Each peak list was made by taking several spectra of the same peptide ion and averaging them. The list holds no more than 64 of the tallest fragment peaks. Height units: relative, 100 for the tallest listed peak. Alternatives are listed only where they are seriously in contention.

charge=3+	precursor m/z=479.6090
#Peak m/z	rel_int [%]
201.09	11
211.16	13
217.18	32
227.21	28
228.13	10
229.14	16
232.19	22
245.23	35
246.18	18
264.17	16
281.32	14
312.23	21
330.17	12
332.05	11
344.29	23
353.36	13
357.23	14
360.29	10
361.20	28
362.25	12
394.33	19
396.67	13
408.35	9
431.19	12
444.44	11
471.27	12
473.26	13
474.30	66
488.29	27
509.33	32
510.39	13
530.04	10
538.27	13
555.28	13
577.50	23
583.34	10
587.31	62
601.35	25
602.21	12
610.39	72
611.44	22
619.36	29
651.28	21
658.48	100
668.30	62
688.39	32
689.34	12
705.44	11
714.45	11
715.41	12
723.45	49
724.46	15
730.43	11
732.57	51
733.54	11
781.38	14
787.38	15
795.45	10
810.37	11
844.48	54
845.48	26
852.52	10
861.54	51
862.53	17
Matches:
#1 LMVEQILTDL[Label:13C(6)]QK | confident
Calculated mass: 1435.8052 Da
Matched intensity: 26%
Bonds covered: 8 of 11
Protein: UDP-glucose 4-epimerase (galE, P09147)
Order not fixed by the main ion series: L1-M2, L10-K12
Assigned peaks: {"a2": 217.18, "b2": 245.23, "b3": 344.29, "y3": 394.33, "b4": 473.26, "y4": 509.33, "y4+i": 510.39, "b5-H2O": 583.34, "b5": 601.35, "b5+i": 602.21, "y5": 610.39, "y5+i": 611.44, "b6": 714.45, "y6": 723.45, "y6+i": 724.46}

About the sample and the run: organism=Escherichia coli. Ion dissociation was performed by HCD. Fragment masses are of low resolution, good to about 0.5 m/z.